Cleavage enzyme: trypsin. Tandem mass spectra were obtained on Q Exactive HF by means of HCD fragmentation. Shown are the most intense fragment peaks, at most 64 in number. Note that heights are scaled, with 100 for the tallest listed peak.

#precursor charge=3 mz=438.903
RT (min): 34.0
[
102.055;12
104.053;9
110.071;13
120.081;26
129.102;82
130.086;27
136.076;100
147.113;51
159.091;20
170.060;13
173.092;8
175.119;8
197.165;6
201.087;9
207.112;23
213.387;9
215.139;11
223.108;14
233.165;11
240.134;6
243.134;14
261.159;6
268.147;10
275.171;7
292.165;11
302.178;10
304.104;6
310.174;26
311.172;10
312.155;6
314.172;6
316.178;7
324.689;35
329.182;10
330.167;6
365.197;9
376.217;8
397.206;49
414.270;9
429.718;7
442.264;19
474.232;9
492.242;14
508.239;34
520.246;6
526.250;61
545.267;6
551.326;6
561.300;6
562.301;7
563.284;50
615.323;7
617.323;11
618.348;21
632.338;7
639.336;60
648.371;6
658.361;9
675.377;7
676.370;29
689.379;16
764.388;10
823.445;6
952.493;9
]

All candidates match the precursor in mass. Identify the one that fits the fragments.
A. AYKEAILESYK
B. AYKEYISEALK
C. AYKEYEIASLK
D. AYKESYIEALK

AYKEAILESYK, choice A.

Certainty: high
Annotated peaks: 147.113: y1, 310.174: y2, 397.206: y3, 526.250: y4, 639.336: y5, 823.445: y7, 952.493: y8, 492.242: b4, 563.284: b5, 676.370: b6, 129.102: y1-H2O, 130.086: y1-NH3, 292.165: y2-H2O, 508.239: y4-H2O, 474.232: b4-H2O, 545.267: b5-H2O, 658.361: b6-H2O, 207.112: a2, 648.371: a6, 173.092: internal-EA-CO, 201.087: internal-EA, 215.139: internal-LE-CO, 243.134: internal-LE, 311.172: internal-KEA-H2O, 312.155: internal-LES-H2O, 314.172: internal-EAI, 329.182: internal-KEA, 330.167: internal-LES, 442.264: internal-KEAI, 102.055: imm E, 136.076: imm Y